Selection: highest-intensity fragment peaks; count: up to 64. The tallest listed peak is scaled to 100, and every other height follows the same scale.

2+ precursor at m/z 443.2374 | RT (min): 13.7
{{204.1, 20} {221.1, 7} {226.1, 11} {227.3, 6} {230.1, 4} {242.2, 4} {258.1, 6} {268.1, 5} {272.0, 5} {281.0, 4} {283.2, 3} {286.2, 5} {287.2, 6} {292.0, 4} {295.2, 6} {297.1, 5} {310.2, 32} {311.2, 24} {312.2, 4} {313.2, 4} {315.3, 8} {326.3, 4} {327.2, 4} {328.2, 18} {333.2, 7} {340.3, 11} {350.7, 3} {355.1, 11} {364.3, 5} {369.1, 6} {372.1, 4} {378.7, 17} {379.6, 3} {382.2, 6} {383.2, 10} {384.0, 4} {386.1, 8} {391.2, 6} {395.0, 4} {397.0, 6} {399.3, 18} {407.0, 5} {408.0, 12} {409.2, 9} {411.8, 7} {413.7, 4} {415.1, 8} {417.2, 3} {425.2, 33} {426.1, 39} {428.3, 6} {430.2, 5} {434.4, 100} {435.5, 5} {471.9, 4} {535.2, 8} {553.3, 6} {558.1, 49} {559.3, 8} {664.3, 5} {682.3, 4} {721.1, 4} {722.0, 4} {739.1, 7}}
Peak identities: 434.4 -> p-H2O++, 558.1 -> y5, 425.2 -> b3, 310.2 -> b2-H2O, 204.1 -> y2, 328.2 -> b2, 378.7 -> y6++, 408.0 -> b3-NH3, 559.3 -> y5 13C, 535.2 -> b4-H2O, 333.2 -> y3, 553.3 -> b4, 664.3 -> b5-H2O, 682.3 -> b5
Top hit: EK[+70.0419]PQEGK - 90%
Elemental formula: C38H64N10O14; Calculated monoisotopic mass: 884.4603 Da; Precursor mass error: -0.1 ppm; Matched intensity: 48%; From protein: Co-chaperonin GroES (groES, P28599); Observed mass: 884.460 Da

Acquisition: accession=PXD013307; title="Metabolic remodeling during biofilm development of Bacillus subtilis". Sample species: Bacillus subtilis subsp. subtilis NCIB 3610 = ATCC 6051 = DSM 10. Experimental condition: strain: NCIB 3610; material: pellicle biofilm cells; time: 28 h. The proteins had been digested by trypsin. Fragmentation was done with HCD. Expect fragment mass errors of up to 0.5 m/z.